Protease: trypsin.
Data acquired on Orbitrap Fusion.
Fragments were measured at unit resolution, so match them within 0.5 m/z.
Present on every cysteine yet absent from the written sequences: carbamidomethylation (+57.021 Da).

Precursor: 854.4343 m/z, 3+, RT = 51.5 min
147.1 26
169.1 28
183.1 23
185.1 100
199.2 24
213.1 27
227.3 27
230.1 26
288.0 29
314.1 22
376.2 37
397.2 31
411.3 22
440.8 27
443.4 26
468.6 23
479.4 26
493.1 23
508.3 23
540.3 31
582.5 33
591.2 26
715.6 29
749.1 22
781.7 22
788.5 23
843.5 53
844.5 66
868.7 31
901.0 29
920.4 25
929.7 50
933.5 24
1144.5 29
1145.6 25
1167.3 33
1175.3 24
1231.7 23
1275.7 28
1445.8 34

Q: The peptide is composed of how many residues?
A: It contains 24 residues.

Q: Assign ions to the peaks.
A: y1 (147.1), a2 (185.1), b2 (213.1), y3 (376.2), b5-NH3 (540.3), y8 (843.5), y16^2 (844.5), y17^2 (901.0), y18-H2O^2 or b17-NH3^2 (920.4), y18^2 (929.7), y11 or b22^2 (1144.5), y22^2 (1175.3), y23^2 (1231.7), y12 (1275.7), y14 (1445.8)

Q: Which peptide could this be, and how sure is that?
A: VIDDNFGIIEGLMTTVHASTATQK
Conf.: 0.99

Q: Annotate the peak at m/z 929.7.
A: Assignment for m/z 929.7: y18^2, i.e. the last 18 residues (GIIEGLMTTVHASTATQK), charge 2+.

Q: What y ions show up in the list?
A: y1, y3, y8, y12, y14, y16, y17, y18, y22 and y23.

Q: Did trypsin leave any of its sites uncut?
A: No site was missed.

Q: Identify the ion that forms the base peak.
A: m/z: 185.1 | Ion: a2 | Description: the first 2 residues (VI), charge 1+, minus CO